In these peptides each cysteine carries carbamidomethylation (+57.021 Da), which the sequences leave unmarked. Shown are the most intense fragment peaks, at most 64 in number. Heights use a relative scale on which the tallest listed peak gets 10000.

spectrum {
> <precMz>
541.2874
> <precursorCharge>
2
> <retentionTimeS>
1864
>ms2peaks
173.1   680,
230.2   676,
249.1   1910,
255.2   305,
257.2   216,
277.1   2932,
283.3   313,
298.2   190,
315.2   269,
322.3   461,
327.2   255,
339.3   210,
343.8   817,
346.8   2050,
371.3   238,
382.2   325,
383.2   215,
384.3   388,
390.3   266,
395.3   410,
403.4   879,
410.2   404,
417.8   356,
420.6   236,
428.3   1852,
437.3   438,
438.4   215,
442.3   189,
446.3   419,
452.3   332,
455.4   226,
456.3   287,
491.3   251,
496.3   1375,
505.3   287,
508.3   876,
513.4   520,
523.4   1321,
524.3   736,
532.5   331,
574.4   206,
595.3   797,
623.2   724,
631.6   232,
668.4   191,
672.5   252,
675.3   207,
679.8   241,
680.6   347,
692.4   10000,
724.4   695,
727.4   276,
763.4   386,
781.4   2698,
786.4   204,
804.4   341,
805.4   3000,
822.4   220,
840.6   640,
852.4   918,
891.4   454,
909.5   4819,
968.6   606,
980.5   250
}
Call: LYLPAEYGR (0.99)
Mods: none
Molecular formula: C51H76N12O14
Theoretical neutral mass: 1080.5604 Da
Mass error: -0.1 ppm
Share of listed intensity explained: 44%
Bonds covered: 5 of 8
Precursor neutral mass: 1080.560 Da
Order taken from the database: A5-E6, Y7-R9
Ion assignments: [(249.1, "a2+"), (277.1, "b2+"), (346.8, "y6++"), (390.3, "b3+"), (395.3, "y3+"), (403.4, "y7++"), (595.3, "y5+"), (675.3, "y6-NH3+"), (692.4, "y6+"), (805.4, "y7+"), (822.4, "a7+"), (968.6, "y8+")]

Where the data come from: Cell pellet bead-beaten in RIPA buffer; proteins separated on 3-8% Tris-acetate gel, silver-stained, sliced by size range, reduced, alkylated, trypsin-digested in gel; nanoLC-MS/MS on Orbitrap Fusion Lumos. The sample: run type: fraction series; organism: Candidatus Nanohaloarchaeum antarcticus with Halorubrum lacusprofundi (enrichment co-culture); material: cells (whole cell protein extract); extract: SDS-PAGE gel slice, in-gel trypsin digest; fraction: gel slice 175-315 kDa. The sample was digested using trypsin. Instrument | Orbitrap Fusion Lumos. Low-resolution MS/MS; allow 0.5 m/z on fragment masses.